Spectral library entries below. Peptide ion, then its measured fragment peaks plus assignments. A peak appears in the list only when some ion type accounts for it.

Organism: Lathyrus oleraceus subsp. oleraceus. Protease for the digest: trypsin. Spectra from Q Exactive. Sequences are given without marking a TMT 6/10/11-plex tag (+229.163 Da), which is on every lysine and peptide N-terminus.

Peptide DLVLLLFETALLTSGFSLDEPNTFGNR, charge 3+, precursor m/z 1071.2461
120.0810	31	imm(F)
175.1192	7	y1
230.1704	7	tag ion
261.1606	7	int. LF
277.1180	7	int. FE
313.1506	6	int. PNT
345.1969	9	b1
346.1844	8	y3
458.2812	14	b2
493.2504	10	y4
557.3511	17	b3
670.4343	62	b4
783.5178	100	b5
788.3727	9	y7-NH3
805.3943	45	y7
896.6018	96	b6
934.4386	15	y8
1043.6698	10	b7
1249.5829	10	y11
Certainty: confident

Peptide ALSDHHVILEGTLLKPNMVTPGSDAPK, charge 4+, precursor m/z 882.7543
110.0715	89	imm(H)
212.1028	6	int. PN
230.1700	84	tag ion
275.1246	6	int. HH
301.2072	8	b1
376.2754	33	y1
414.2914	11	b2
473.3283	64	y2
544.3653	38	y3
616.3499	96	b4
725.4155	20	a5
735.3971	6	b5-H2O
753.4088	100	b5
803.4479	8	y6
872.4576	11	b6-H2O
890.4678	96	b6
900.5004	25	y7
961.5441	14	a7
971.5280	6	b7-H2O
989.5363	50	b7
1001.5486	7	y8
1102.6193	19	b8
1442.7504	9	y12
1484.8043	5	b12-H2O
Certainty: confident

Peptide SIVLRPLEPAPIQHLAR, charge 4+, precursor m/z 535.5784
110.0716	24	imm(H)
158.0924	6	y1-NH3
175.1191	39	y1
223.1552	6	int. HL-CO
230.1703	32	tag ion
246.1558	8	y2
251.1505	8	int. HL
359.2397	10	y3
430.2862	8	b2
496.2994	23	y4
529.3549	10	b3
607.3300	6	y5-NH3
624.3577	17	y5
737.4436	6	y6
781.5137	8	b5-NH3
798.5409	10	b5
834.4937	13	y7
980.6837	13	a7
1008.6766	16	b7
1109.7241	41	a8
1120.6990	7	b8-NH3
1137.7231	100	b8
1234.7749	21	b9
1277.8195	76	a10
1305.8016	53	b10
Certainty: confident

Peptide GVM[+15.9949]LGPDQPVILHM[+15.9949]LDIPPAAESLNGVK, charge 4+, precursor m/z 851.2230
110.0715	28	imm(H)
169.0971	11	int. PA
230.1700	73	tag ion
240.1342	10	int. PAA
266.1497	28	int. PPA
337.1865	19	int. PPAA
376.2752	93	y1
386.2596	12	b2
466.2289	18	int. PPAAE
475.3449	18	y2
513.2119	12	int. HM[+15.9949]LD
532.3652	61	y3
533.2960	19	b3
629.3821	20	y4-NH3
646.4140	36	y4
703.4005	22	b5
846.5228	11	y6
915.4813	22	b7
979.5424	19	b8-CH4SO
1043.5410	30	b8
1140.5912	13	b9
1239.6664	13	b10
1352.7419	14	b11
1465.8300	18	b12
1602.8860	17	b13
1685.9246	15	b14-CH4SO
1914.0332	100	b16-CH4SO
1978.0317	93	b16
2027.1226	19	b17-CH4SO
Certainty: confident

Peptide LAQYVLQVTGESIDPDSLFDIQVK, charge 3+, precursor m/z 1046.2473
120.0809	9	imm(F)
136.0757	10	imm(Y)
159.0763	7	int. TG
201.1234	10	int. VT
213.0871	11	int. DP
228.1345	6	int. QV
230.1699	43	tag ion
242.1497	13	int. LQ
282.1085	12	int. PDS-H2O
300.1186	15	int. PDS
343.2541	12	b1
376.2754	51	y1
414.2921	15	b2
475.3434	30	y2
542.3500	58	b3
603.4016	28	y3
675.3000	8	int. PDSLFD
677.4188	13	a4
705.4131	80	b4
716.4883	25	y4
776.4850	8	a5
804.4811	100	b5
831.5149	14	y5
917.5651	35	b6
978.5745	7	y6
1144.6963	7	b8
1390.7719	9	y10
Certainty: confident